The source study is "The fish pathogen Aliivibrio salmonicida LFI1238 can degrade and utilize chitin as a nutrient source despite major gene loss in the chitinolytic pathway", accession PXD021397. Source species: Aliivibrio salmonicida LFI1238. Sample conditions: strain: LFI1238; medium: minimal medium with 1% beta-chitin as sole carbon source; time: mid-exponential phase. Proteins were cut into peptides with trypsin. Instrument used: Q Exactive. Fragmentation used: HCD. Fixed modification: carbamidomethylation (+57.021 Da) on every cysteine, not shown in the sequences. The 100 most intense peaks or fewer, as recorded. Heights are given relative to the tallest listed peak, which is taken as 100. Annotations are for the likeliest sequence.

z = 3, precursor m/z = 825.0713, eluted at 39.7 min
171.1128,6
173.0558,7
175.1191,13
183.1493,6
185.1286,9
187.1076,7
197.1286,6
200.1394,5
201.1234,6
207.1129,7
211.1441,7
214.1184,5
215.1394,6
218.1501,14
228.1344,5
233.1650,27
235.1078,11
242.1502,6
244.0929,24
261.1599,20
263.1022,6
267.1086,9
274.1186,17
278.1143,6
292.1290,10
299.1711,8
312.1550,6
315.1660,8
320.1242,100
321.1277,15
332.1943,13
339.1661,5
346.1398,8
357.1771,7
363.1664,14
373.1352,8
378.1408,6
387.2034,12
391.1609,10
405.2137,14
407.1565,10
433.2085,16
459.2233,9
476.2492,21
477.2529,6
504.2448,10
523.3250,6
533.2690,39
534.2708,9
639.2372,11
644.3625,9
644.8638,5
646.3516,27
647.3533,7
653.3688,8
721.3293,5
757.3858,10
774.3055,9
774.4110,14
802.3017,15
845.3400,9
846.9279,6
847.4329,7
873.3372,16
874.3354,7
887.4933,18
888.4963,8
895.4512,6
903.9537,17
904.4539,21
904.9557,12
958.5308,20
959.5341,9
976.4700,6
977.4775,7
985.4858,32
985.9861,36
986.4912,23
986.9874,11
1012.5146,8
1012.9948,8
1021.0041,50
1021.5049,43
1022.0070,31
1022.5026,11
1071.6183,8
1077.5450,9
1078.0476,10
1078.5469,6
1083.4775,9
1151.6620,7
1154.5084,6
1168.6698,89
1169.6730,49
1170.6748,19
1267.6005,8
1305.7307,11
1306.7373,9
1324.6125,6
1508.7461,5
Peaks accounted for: y2 = 218.1501; y3 = 332.1943; y5 = 476.2492; y6 = 533.2690; y7 = 646.3516; y8 = 774.4110; y9 = 887.4933; y10 = 958.5308; y11 = 1071.6183; y12 = 1168.6698; y13 = 1305.7307; y13^2 = 653.3688; y16^2 = 846.9279; y17^2 = 903.9537; y18^2 = 985.4858; y19^2 = 1021.0041; y20^2 = 1077.5450; b2 = 173.0558; b3 = 320.1242; b4 = 433.2085; b5 = 504.2448; y2-18 = 200.1394; y2-17 = 201.1234; y3-17 = 315.1660; y5-17 = 459.2233; y8-17 = 757.3858; y13-18^2 = 644.3625; a3 = 292.1290; a4 = 405.2137; internal-LG = 171.1128; internal-PL-28 = 183.1493; internal-LA = 185.1286; internal-AY-28 = 207.1129; internal-PL = 211.1441; internal-LGG = 228.1344; internal-FL-28 = 233.1650; internal-AY = 235.1078; internal-LQ = 242.1502; internal-NE = 244.0929; internal-FL = 261.1599; internal-DF = 263.1022; internal-EH = 267.1086; internal-YN = 278.1143; internal-QLG = 299.1711; internal-NEE = 373.1352; internal-YNE = 407.1565; internal-PLALQ = 523.3250; b3 isotope = 321.1277; y5 isotope = 477.2529; y6 isotope = 534.2708; y13-18^2 isotope = 644.8638; y7 isotope = 647.3533; y16^2 isotope = 847.4329; y9 isotope = 888.4963; y17^2 isotope = 904.4539; y17^2 2nd isotope = 904.9557; y10 isotope = 959.5341; y18^2 isotope = 985.9861; y18^2 2nd isotope = 986.4912; y18^2 3rd isotope = 986.9874; y19^2 isotope = 1021.5049; y19^2 2nd isotope = 1022.0070; y19^2 3rd isotope = 1022.5026; y20^2 isotope = 1078.0476; y20^2 2nd isotope = 1078.5469; y12 isotope = 1169.6730; y12 2nd isotope = 1170.6748; y13 isotope = 1306.7373
Top candidate: GDFLAYNEEEHPLALQLGGSNAK
Estimated probability: 99%
Mods: none; Monoisotopic mass: 2472.1921 Da; Mass error: -0.0 ppm; Intensity explained: 81%; Bond coverage: 17 of 22; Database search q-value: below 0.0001; Species: Aliivibrio salmonicida